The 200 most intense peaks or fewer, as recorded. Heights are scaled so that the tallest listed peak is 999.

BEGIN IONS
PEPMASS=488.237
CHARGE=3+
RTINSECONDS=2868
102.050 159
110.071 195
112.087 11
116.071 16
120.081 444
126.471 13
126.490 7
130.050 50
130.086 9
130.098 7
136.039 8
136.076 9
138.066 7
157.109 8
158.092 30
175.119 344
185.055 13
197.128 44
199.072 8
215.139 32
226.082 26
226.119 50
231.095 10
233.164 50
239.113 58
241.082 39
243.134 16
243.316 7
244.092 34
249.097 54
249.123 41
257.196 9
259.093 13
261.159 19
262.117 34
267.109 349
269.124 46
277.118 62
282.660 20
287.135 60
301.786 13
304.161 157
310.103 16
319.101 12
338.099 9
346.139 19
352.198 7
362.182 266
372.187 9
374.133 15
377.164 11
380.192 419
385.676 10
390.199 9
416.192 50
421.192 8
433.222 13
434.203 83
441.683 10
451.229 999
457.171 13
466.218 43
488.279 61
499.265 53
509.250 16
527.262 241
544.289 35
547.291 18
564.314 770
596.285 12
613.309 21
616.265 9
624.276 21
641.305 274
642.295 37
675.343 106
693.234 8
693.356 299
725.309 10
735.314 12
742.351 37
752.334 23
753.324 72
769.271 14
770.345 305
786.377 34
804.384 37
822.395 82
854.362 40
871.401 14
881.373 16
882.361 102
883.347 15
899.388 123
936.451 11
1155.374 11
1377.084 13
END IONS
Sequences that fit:
1. HEIFNEEIFER [99%]
Modified residues: none; Molecular formula: C66H95N17O21; Calculated mass: 1461.6888 Da; Matched intensity: 87%; Bonds covered: 9 of 10; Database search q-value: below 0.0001; Taxon: Sordaria macrospora; Order not shown by the fragments: H1-E2
Matched peaks:
- 451.229: y3
- 564.314: y4
- 120.081: immonium F
- 380.192: b3
- 267.109: b2
- 175.119: y1
- 770.345: b6
- 693.356: y5
- 641.305: b5
- 362.182: b3-H2O
- 527.262: b4
- 110.071: immonium H
- 304.161: y2
- 899.388: b7
- 675.343: y5-H2O
- 882.361: b7-NH3
- 434.203: y3-NH3
- 822.395: y6
- 753.324: b6-NH3
- 277.118: internal FE
- 287.135: y2-NH3
- 239.113: a2
- 249.097: b2-H2O
- 499.265: a4
- 226.119: y3^2+
- 233.164: internal IF-CO
- 249.123: internal FE-CO
- 241.082: internal EE-H2O
- 804.384: y6-H2O
- 742.351: a6
- 262.117: internal FN
- 244.092: internal NE
- 215.139: internal EI-CO
- 158.092: y1-NH3
- 226.082: internal NE-H2O
- 752.334: b6-H2O
- 613.309: a5
- 624.276: b5-NH3
- 282.660: y4^2+
- 261.159: internal IF
- 547.291: y4-NH3
- 243.134: internal EI
- 509.250: b4-H2O
- 881.373: b7-H2O
- 433.222: y3-H2O
- 259.093: internal EE
- 377.164: b6-NH3^2+
- 112.087: immonium R-NH3
- 385.676: b6^2+
- 231.095: internal EE-CO
- 441.683: b7-NH3^2+
- 390.199: internal EIF
- 157.109: y1-H2O
- 352.198: a3

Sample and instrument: Sampled organism(s): Sordaria macrospora. Sample conditions: strain: R19027 (wild type); genotype: wild type; genome: PRJNA391581; material: mycelium; time: 7 days; medium: BMM liquid medium; method: trypsin digestion, pH 8. The proteins underwent trypsin digestion.